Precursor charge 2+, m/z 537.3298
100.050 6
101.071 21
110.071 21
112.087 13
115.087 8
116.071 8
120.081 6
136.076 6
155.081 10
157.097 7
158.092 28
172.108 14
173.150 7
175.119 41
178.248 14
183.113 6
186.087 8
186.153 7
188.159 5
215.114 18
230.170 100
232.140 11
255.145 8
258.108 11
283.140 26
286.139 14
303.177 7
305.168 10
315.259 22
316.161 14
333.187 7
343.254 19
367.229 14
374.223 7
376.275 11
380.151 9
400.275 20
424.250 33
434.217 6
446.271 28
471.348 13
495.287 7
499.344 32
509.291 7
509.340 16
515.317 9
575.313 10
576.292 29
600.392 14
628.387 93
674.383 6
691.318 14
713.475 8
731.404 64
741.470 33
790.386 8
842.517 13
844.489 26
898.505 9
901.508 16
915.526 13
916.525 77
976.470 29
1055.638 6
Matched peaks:
175.119,y1 +R
232.140,y2 +G
333.187,y3 +T
446.271,y4 +L
575.313,y5 +E
674.383,y6 +V
731.404,y7 +G
343.254,b1 +(+229.16)-I
400.275,b2 +G
499.344,b3 +V
628.387,b4 +E
741.470,b5 +L
842.517,b6 +T
158.092,y1-NH3
215.114,y2-NH3
316.161,y3-NH3
315.259,a1
471.348,a3
600.392,a4
713.475,a5
286.139,int(GVE)
112.087,imm R-NH3
230.170,tag ion
Suggested sequence: (+229.16)-IGVELTGR 0.99
Mods: a TMT 6/10/11-plex tag on the N-terminus
Formula: C44[13C]4H85N12[15N]O14
Intensity explained: 52%
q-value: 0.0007

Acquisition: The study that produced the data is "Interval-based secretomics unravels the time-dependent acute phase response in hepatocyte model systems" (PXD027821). The biological source of the sample is Homo sapiens. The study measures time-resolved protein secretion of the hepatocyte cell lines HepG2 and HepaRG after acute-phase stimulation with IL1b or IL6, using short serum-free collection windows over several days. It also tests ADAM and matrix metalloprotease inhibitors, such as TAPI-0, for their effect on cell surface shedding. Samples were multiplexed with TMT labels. The sample: material: secretome (cell culture supernatant). The digesting enzyme was trypsin. For these measurements the instrument was Q Exactive.